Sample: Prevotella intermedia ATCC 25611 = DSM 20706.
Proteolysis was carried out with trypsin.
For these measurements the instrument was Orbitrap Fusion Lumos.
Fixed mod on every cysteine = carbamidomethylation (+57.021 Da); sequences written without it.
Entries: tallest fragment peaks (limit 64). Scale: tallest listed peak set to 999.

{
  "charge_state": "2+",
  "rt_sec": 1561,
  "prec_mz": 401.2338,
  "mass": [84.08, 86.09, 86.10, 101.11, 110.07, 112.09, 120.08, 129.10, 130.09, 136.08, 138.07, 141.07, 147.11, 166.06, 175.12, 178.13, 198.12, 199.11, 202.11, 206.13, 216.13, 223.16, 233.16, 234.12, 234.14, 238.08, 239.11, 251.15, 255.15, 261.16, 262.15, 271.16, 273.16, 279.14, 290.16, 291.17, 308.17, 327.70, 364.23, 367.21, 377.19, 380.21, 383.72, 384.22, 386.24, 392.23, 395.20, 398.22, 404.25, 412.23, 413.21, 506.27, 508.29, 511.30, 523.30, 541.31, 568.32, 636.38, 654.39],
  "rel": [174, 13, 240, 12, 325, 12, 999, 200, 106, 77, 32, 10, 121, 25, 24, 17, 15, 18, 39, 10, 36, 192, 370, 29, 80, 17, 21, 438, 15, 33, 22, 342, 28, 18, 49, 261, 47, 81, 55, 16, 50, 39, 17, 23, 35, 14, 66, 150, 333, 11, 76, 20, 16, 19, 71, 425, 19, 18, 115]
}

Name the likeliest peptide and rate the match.
FLHLGSK (99%)

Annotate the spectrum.
| m/z | ion |
|---|---|
| 84.08 | immonium K-NH3 |
| 86.10 | immonium L/I |
| 101.11 | immonium K |
| 110.07 | immonium H |
| 120.08 | immonium F |
| 129.10 | y1-H2O |
| 130.09 | y1-NH3 |
| 147.11 | y1 |
| 216.13 | y2-H2O |
| 223.16 | int(LH-CO) |
| 233.16 | a2 |
| 234.14 | y2 |
| 251.15 | int(LH) |
| 261.16 | b2 |
| 262.15 | y5-H2O(2+) |
| 271.16 | y5(2+) |
| 273.16 | y3-H2O |
| 291.17 | y3 |
| 308.17 | int(HLG) |
| 327.70 | y6(2+) |
| 364.23 | int(LHL) |
| 380.21 | b3-H2O |
| 386.24 | y4-H2O |
| 392.23 | prec-H2O(2+) |
| 395.20 | int(HLGS) |
| 398.22 | b3 |
| 404.25 | y4 |
| 511.30 | b4 |
| 523.30 | y5-H2O |
| 541.31 | y5 |
| 568.32 | b5 |
| 636.38 | y6-H2O |
| 654.39 | y6 |

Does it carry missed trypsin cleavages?
It has none.